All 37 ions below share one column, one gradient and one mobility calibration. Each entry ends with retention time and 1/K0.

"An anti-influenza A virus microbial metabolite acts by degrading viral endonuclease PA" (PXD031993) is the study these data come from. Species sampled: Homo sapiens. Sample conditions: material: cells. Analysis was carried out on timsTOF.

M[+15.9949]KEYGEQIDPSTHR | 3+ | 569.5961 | 10.9 min | 0.863
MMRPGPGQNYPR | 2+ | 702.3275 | 30.2 min | 0.958
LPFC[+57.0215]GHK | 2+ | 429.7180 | 13.7 min | 0.788
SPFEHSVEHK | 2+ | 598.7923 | 8.0 min | 0.914
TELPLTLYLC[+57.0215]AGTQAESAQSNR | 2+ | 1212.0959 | 76.5 min | 1.300
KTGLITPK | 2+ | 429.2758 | 10.5 min | 0.804
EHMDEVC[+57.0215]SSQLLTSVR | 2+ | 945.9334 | 42.0 min | 1.144
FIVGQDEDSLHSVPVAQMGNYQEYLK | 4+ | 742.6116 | 50.3 min | 0.966
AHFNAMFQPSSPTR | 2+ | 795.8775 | 33.8 min | 1.043
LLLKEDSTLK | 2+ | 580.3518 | 26.6 min | 0.957
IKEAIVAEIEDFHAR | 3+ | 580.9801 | 51.4 min | 0.873
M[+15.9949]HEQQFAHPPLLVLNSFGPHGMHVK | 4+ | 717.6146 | 54.5 min | 1.002
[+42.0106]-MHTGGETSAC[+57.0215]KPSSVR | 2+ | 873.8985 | 10.9 min | 1.154
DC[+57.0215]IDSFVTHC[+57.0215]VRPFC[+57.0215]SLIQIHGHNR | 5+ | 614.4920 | 64.3 min | 0.877
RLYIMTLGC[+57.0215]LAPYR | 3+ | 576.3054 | 68.4 min | 0.866
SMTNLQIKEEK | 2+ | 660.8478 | 19.0 min | 1.002
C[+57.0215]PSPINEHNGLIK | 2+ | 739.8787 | 27.0 min | 1.044
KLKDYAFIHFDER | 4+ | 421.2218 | 39.6 min | 0.786
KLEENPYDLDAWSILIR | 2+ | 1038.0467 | 81.6 min | 1.227
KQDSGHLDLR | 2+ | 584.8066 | 8.7 min | 0.924
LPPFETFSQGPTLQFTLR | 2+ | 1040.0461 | 82.9 min | 1.215
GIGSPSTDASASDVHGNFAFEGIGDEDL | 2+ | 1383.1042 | 70.8 min | 1.346
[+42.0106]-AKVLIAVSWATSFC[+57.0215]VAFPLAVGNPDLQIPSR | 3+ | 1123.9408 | 89.7 min | 1.295
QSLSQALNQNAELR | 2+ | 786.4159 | 38.9 min | 1.059
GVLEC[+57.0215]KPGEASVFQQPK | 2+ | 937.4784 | 36.0 min | 1.171
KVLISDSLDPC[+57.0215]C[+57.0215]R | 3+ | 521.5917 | 35.3 min | 0.806
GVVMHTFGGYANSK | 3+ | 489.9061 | 27.9 min | 0.816
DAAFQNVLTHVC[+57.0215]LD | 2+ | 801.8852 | 74.3 min | 1.041
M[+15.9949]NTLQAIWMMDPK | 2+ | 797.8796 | 72.1 min | 1.082
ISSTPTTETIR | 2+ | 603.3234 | 18.4 min | 0.914
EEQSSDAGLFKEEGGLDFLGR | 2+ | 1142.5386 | 66.7 min | 1.253
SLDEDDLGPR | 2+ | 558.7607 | 24.9 min | 0.876
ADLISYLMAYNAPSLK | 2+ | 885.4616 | 86.1 min | 1.118
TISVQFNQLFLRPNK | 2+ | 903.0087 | 66.2 min | 1.188
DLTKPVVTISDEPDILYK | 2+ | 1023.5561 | 63.4 min | 1.222
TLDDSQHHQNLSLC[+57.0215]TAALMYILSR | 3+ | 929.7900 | 82.0 min | 1.035
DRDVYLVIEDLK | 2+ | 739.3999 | 63.6 min | 1.032